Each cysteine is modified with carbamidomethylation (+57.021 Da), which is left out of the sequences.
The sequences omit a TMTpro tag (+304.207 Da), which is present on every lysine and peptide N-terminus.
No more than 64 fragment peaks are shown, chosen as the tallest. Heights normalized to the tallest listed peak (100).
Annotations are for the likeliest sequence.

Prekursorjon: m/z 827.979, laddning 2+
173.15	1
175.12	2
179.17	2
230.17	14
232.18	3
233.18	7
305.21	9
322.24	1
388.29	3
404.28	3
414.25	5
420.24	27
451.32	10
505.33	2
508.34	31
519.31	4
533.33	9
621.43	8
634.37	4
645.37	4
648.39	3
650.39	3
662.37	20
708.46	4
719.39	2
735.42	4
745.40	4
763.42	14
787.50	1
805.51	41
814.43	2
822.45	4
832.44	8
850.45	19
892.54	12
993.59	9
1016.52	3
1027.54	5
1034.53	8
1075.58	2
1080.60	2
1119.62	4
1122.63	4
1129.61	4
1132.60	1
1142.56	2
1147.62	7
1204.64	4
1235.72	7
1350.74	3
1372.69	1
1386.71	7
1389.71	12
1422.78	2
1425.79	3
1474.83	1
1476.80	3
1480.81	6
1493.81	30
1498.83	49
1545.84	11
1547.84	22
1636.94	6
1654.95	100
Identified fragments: 451.32 (y1), 508.34 (y2), 621.43 (y3), 708.46 (y4), 805.51 (y5), 892.54 (y6), 993.59 (y7), 1122.63 (y8), 1235.72 (y9), 420.24 (b1), 533.33 (b2), 662.37 (b3), 763.42 (b4), 850.45 (b5), 1034.53 (b7), 1147.62 (b8), 1204.64 (b9), 787.50 (y5-H2O), 745.40 (b4-H2O), 832.44 (b5-H2O), 1016.52 (b7-H2O), 1129.61 (b8-H2O), 505.33 (a2), 634.37 (a3), 735.42 (a4), 822.45 (a5), 1119.62 (a8), 1654.95 (prec), 305.21 (whole tag)
Candidate sequences:
  DLETSPSIGK (99%)
Modifications: only the fixed ones; Elemental formula: C60[13C]14H125N13[15N]4O24; Intensity explained: 63%; From protein: Mitochondrial intermembrane space import and assembly protein 40 isoform X1 (CHCHD4, A0A9F5IMM1); Location: 124-133; Organism: Python bivittatus; Residues whose order the peaks leave open: none

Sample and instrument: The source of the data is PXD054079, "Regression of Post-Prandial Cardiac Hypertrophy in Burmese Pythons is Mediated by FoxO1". This one is from Python bivittatus. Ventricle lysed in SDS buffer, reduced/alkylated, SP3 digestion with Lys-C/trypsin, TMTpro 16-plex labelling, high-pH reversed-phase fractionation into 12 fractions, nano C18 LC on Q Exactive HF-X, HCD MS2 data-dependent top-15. Experimental condition: material: heart ventricle tissue; mixed: pooled feeding timepoints (TMT multiplex). Cleaved with trypsin. Instrument = Q Exactive HF-X. Where isotope peaks gave a fragment's charge, it was converted to its singly charged m/z.